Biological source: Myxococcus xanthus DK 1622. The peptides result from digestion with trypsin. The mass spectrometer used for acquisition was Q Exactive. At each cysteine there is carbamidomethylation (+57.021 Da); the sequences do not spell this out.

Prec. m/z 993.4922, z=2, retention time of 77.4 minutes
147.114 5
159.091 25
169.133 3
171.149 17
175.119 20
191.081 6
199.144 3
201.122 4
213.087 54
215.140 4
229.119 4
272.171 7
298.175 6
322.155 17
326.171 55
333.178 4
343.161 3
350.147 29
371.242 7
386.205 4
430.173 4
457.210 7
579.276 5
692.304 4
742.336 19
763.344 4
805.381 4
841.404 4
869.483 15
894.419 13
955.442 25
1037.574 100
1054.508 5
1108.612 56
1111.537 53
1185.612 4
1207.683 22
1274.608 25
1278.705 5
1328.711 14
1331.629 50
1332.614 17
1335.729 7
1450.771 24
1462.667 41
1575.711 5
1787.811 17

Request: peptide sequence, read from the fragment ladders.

The neutral mass of the precursor (m/z 993.4922, 2+) is 1984.970 Da.

y series, C-terminal end first, starting from the mass of water plus a proton (19.018):
y1 175.119: +156.101 = R
y? 579.276: +404.157 = a gap that this step does not resolve
y? 742.336: +163.060 = Y
y? 841.404: +99.068 = V
y? 955.442: +114.038 = N
y? 1054.508: +99.066 = V
y? 1111.537: +57.029 = G
y? 1274.608: +163.071 = Y
y? 1331.629: +57.021 = G
y? 1462.667: +131.038 = M
y? 1787.811: +325.144 = a gap that this step does not resolve
From the last y ion to the whole peptide (MH+): 198.17 = a gap that this step does not resolve

Putting the steps together: {198.17}{325.144}MGYGVNVY{404.157}R. This is not a full sequence.

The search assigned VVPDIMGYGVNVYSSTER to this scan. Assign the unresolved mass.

VV weighs 198.137, for the gap of 198.17.
PDI weighs 325.164, for the gap of 325.144.
SSTE weighs 404.154, for the gap of 404.157.
Total: 1984.956 Da calculated, 1984.970 Da from the precursor.

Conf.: 0.90
Peak annotations: 326.171 [int PDI], 1111.537 [y10], 1331.629 [y12], 1462.667 [y13], 955.442 [y8], 1274.608 [y11], 175.119 [y1], 742.336 [y6], 1787.811 [y16], 171.149 [a2], 894.419 [y16++], 457.210 [int PDIM], 579.276 [y5], 1054.508 [y9], 841.404 [y7], 199.144 [b2]
Likely interfering peptide: YWWDGAVAPAPSSVQPVR [z=2] - 350.147 [b2], 371.242 [y3], 869.483 [y8], 1037.574 [y10], 1108.612 [y11], 1207.683 [y12], 1450.771 [y15]